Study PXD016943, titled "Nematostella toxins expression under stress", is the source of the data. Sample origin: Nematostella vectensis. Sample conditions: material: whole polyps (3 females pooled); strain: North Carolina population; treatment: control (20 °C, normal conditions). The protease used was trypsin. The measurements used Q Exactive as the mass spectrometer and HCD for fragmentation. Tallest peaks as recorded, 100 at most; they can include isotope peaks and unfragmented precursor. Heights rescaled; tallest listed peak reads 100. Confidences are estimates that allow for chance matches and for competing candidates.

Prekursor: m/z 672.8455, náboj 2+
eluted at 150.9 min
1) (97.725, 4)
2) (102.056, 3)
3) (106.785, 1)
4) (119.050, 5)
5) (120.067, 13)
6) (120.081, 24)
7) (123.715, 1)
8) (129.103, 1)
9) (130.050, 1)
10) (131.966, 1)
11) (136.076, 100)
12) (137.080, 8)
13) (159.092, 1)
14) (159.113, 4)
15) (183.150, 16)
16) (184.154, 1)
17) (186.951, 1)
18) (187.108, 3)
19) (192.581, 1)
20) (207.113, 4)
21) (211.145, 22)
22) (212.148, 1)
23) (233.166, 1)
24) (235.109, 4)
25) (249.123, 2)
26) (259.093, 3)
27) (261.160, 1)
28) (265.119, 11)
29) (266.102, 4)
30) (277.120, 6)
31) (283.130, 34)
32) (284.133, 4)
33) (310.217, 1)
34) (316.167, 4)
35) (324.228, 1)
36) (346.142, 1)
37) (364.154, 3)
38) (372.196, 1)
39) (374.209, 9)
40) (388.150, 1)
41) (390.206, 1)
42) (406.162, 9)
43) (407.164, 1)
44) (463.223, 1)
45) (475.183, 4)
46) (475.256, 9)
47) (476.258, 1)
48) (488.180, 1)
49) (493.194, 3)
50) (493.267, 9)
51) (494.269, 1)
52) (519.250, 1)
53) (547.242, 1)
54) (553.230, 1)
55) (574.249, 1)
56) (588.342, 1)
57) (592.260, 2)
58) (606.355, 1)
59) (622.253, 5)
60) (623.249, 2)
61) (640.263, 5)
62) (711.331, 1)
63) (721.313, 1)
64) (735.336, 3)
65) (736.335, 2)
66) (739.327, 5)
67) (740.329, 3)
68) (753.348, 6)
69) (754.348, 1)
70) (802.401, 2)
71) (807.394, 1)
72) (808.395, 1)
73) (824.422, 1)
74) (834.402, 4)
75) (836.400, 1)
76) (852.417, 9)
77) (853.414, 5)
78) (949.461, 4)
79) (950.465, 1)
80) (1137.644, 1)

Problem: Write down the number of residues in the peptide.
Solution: The peptide is 11 residues long.

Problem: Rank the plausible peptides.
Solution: VSFEEFLPIYT
Conf.: 0.99

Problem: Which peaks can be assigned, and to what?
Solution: immonium Y at 136.076, y2 at 283.130, immonium F at 120.081, LP internal at 211.145, LP-28 internal at 183.150, y1 at 120.067, y2-18 at 265.119, FEE internal at 406.162, PIY internal at 374.209, b7 at 852.417, y4-18 at 475.256, y4 at 493.267, immonium Y iso1 at 137.080, FE internal at 277.120, b6 at 739.327, b7 iso1 at 853.414, SF internal at 235.109, b8 at 949.461, SF-28 internal at 207.113, y2 iso1 at 284.133, b3-18 at 316.167, b7-18 at 834.402, a2 at 159.113, SFEE internal at 493.194, EE internal at 259.093, b6 iso1 at 740.329, b2 at 187.108, y1-18 at 102.056, SFE internal at 364.154, FE-28 internal at 249.123, b5 at 592.260, a7 at 824.422, b8 iso1 at 950.465, LP internal iso1 at 212.148, FL internal at 261.160, FEEF internal at 553.230, b5-18 at 574.249, b6-18 at 721.313, LPI internal at 324.228, b4 at 463.223, FEE-18 internal at 388.150, LP-28 internal iso1 at 184.154, EFL internal at 390.206, y5 at 606.355, y4-18 iso1 at 476.258, EEFL internal at 519.250, FL-28 internal at 233.166, y5-18 at 588.342, FEE internal iso1 at 407.164, SFE-18 internal at 346.142, y4 iso1 at 494.269